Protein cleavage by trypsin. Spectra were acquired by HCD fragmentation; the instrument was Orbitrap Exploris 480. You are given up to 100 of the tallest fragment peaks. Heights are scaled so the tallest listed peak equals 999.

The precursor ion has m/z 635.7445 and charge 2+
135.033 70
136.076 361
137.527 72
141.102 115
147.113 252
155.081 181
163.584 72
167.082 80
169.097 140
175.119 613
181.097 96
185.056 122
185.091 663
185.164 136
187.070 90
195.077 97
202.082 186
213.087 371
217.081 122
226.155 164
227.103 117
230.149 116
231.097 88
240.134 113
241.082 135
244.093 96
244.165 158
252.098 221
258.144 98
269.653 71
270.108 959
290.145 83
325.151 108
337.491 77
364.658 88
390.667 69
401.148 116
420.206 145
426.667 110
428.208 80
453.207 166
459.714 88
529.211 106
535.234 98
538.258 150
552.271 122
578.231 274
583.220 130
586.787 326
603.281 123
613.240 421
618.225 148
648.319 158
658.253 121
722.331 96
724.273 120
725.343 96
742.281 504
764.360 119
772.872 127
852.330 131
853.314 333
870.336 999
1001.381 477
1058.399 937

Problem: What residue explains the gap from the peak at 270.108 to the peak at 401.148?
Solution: For a gap of 131.040, the match is methionine (M), with residue mass 131.040.

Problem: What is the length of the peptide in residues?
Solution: Residue count: 10.

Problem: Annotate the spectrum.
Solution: y1 175.119 | y2 290.145 | y3 453.207 | y4 613.240 | y5 742.281 | y6 870.336 | y7 1001.381 | y8 1058.399 | y9^2 578.231 | b2 213.087 | b3 270.108 | b4 401.148 | b5 529.211 | b6 658.253 | y5-H2O 724.273 | y6-H2O 852.330 | y6-NH3 853.314 | y6-H2O^2 426.667 | b2-H2O 195.077 | b3-H2O 252.098 | a2 185.091 | int. PG 155.081 | immonium Y 136.076

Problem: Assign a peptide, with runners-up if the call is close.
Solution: DPGMQEC(cam)YDR - 99%